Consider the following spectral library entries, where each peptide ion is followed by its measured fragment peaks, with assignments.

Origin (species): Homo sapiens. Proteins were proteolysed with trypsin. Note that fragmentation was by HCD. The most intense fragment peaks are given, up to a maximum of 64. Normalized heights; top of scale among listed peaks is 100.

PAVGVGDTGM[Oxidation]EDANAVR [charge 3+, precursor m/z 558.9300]
110.060;14% 110.072;20% 124.039;10%
127.087;17% 141.102;30%(a2) 145.097;74%
155.081;48% 158.093;7%(y1-NH3) 169.097;56%(b2)
173.092;45% 175.119;45%(y1) 199.071;7%
205.064;9% 226.119;18% 239.114;15%
251.150;9% 256.092;10% 268.165;22%(b3)
272.135;9% 274.187;13%(y2) 277.085;8%
289.162;84% 325.187;34%(b4) 340.175;15%
345.224;22%(y3) 352.197;8% 368.684;24%
383.166;8% 396.260;13%(a5) 404.189;8%
411.161;13% 424.256;28%(b5) 429.212;7%
454.201;18% 457.719;8% 459.267;44%(y4)
464.188;11% 481.280;8%(b6) 482.199;24%
496.250;8% 524.247;11% 530.305;74%(y5)
551.258;29% 567.284;12% 580.259;29%
595.283;23% 596.300;29%(b7) 630.783;20%
645.331;65%(y6) 666.283;17% 716.807;34%
736.364;22%(b9-H2O) 743.828;8% 752.325;54%
754.369;20%(b9) 756.361;18%(y7-H2O) 774.373;79%(y7)
802.848;8% 852.346;13% 857.409;9%(y8-CH4SO)
909.369;100% 914.429;10%(y9-CH4SO) 1022.452;57%
1159.507;11%
Confidence in the match: 99%

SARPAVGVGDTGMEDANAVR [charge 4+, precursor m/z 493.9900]
110.071;8% 120.921;4% 129.102;17%(internal-VG-CO)
137.755;5% 157.097;10%(internal-VG) 158.092;6%(b3 2+)
159.077;10%(b2) 169.096;6%(internal-PA) 170.091;6%
175.119;33%(y1) 188.485;5% 199.070;7%
218.096;7% 256.092;12% 266.034;8%
272.171;17% 274.186;14%(y2) 277.675;13%
284.490;7% 315.176;13%(b3) 342.421;7%
344.692;36% 345.225;18%(y3) 373.694;10%
389.133;8% 394.228;11% 398.225;7%(b9 2+)
420.225;11% 428.737;91% 437.744;59%
438.239;8% 442.239;10%(y4-NH3) 455.271;14%(a5)
459.266;40%(y4) 483.266;51%(b5) 530.303;63%(y5)
582.336;33%(b6) 611.362;8%(a7) 631.332;10%
639.358;100%(b7) 642.327;9% 645.328;66%(y6)
688.378;17% 689.645;9% 710.432;17%(a8)
728.365;13% 738.421;37%(b8) 756.367;11%(y7-H2O)
757.357;10%(y7-NH3) 774.368;51%(y7) 856.469;11%
1068.547;30%(b12)
Confidence in the match: 90%